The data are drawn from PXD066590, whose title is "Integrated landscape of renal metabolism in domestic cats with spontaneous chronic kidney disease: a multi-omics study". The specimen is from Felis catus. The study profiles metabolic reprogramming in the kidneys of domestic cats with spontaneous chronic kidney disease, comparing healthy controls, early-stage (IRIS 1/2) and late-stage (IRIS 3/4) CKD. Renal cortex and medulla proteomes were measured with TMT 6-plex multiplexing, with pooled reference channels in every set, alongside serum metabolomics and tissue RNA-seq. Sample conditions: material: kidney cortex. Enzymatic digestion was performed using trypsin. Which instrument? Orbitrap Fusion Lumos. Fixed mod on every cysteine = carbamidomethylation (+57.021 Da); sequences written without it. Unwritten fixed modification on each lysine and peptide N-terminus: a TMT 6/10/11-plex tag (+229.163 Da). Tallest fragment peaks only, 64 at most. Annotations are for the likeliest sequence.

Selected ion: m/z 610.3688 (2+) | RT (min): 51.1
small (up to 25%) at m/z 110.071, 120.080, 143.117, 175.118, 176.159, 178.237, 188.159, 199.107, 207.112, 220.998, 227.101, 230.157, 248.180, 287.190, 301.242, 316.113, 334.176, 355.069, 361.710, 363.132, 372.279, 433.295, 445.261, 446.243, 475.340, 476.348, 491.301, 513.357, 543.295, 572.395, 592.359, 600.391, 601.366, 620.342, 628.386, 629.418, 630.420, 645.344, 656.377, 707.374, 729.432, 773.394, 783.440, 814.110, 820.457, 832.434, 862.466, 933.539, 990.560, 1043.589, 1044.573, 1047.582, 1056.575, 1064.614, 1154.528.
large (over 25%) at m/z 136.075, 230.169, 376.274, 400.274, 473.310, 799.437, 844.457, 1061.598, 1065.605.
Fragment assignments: 376.274 -> y1; 230.169 -> intact tag; 844.457 -> b6; 400.274 -> b2; 820.457 -> y5; 372.279 -> a2; 491.301 -> y2; 729.432 -> b5; 601.366 -> parent-H2O 2+
Interpretation: LGELSDK
Confidence: about even
Also possible: -
Measured neutral mass: 1218.723 Da